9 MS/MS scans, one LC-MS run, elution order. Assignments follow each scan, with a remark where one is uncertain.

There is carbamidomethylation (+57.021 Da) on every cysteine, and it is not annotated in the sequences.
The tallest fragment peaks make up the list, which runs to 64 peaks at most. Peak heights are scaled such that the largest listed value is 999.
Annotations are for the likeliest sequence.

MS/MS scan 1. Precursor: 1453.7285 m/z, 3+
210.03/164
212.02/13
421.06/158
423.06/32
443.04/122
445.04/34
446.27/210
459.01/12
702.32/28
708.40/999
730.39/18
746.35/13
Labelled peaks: nothing assigned
Rank 1: not identified
Measured neutral mass: 4358.164 Da

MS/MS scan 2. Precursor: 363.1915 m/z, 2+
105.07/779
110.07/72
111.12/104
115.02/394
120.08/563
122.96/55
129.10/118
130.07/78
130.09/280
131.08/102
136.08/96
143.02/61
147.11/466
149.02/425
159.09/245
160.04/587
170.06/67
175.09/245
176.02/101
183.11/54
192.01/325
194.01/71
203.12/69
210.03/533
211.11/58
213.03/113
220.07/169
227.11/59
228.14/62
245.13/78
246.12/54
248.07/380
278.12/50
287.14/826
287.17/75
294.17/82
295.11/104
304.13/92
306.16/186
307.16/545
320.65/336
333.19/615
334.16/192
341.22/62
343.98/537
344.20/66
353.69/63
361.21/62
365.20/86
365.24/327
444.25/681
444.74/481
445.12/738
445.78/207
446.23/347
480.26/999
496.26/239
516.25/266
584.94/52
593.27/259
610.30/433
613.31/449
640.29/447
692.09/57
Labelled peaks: nothing assigned
Rank 1: no confident match
Measured neutral mass: 724.368 Da

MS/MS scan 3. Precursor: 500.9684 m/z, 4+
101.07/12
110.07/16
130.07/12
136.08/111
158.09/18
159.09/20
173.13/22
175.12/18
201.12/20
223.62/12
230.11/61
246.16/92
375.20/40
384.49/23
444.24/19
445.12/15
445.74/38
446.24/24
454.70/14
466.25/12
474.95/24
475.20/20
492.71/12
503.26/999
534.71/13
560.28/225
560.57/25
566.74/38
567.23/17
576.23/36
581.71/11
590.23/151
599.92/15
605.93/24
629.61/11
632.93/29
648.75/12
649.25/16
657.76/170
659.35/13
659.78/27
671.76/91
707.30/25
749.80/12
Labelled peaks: nothing assigned
Rank 1: no peptide assigned
Measured neutral mass: 1999.844 Da

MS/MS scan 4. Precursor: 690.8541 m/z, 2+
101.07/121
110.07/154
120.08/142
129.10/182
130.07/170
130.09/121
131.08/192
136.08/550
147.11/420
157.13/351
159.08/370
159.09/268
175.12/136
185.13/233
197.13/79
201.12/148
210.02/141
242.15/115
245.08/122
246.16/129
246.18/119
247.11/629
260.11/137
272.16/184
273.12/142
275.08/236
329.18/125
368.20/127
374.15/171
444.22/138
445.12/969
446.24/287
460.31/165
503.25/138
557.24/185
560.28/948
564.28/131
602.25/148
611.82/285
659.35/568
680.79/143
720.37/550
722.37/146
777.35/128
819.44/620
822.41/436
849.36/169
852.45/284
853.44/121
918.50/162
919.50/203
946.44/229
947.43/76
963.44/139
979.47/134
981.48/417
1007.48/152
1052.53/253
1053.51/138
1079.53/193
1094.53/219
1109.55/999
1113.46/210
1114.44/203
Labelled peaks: 147.11 (y1) | 852.45 (y7) | 981.48 (y8) | 129.10 (y1-H2O) | 130.09 (y1-NH3) | 101.07 (a1) | 136.08 (immonium Y)
Rank 1: QGTLENVYESIK (prob. 0.50); else something else (prob. 0.50)
Measured neutral mass: 1379.694 Da

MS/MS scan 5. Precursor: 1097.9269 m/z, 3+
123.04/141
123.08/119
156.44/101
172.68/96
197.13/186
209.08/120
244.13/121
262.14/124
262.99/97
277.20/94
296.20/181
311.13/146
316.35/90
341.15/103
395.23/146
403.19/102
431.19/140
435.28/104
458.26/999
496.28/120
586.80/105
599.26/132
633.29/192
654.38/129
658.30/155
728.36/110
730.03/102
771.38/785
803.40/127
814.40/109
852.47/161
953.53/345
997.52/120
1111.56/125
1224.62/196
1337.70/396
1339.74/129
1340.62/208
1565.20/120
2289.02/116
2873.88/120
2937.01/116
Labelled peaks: nothing assigned
Rank 1: not identified
Measured neutral mass: 3290.759 Da

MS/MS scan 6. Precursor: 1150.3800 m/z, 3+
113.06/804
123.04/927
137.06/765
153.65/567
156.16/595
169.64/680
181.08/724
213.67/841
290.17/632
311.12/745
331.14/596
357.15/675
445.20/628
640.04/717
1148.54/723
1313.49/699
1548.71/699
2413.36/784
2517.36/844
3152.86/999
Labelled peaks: nothing assigned
Rank 1: no peptide assigned
Measured neutral mass: 3448.118 Da

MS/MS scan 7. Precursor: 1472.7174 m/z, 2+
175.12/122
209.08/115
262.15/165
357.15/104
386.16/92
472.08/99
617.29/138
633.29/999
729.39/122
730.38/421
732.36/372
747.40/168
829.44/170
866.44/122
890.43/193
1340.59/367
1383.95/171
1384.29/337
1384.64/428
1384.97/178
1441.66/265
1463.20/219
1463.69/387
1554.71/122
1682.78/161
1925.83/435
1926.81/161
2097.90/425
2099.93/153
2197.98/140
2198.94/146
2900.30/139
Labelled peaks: nothing assigned
Rank 1: unassigned
Measured neutral mass: 2943.420 Da

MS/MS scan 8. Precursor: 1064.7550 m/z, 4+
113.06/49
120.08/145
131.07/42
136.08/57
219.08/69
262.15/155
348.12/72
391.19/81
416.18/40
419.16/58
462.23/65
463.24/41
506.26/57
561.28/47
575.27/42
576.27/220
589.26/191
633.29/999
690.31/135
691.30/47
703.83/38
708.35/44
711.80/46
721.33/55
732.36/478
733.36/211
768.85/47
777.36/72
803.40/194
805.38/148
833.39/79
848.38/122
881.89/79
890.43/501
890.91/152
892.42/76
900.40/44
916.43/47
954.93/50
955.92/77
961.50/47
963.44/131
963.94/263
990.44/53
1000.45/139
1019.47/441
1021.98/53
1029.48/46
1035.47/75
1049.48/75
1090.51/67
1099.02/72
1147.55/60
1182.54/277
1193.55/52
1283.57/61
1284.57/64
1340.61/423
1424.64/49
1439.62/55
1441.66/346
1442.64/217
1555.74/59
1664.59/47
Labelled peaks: nothing assigned
Rank 1: no reliable match
Measured neutral mass: 4254.991 Da

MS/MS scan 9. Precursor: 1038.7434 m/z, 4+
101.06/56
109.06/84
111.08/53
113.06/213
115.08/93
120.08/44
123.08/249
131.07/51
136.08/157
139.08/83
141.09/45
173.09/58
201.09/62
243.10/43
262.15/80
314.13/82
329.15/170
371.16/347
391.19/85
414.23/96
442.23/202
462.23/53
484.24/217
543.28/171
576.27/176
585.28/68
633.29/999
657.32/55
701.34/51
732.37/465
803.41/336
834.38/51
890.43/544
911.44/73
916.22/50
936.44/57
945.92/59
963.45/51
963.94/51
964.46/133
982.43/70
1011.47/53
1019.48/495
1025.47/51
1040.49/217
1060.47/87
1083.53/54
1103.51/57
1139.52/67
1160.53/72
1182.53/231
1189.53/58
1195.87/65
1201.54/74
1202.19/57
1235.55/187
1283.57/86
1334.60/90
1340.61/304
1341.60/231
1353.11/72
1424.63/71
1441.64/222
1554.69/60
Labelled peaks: nothing assigned
Rank 1: no confident match
Measured neutral mass: 4150.944 Da

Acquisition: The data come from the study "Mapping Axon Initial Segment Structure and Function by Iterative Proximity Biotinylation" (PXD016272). Derived from Rattus norvegicus. The study maps the proteome of the neuronal axon initial segment by proximity biotinylation in cultured rat hippocampal neurons. BirA* was fused to NF186, Ndel1 or Trim46 to target membrane, cytosolic and microtubule compartments, with a non-targeted mutant (NF186 lacking FIGQY) or a reversed fusion orientation as comparison. Biotinylated proteins were captured on streptavidin and quantified by spectral counts. Experimental condition: strain: Sprague-Dawley; material: primary hippocampal neurons; extract: streptavidin pull-down of biotinylated proteins. Protein digestion was performed with trypsin. Fragmentation = HCD.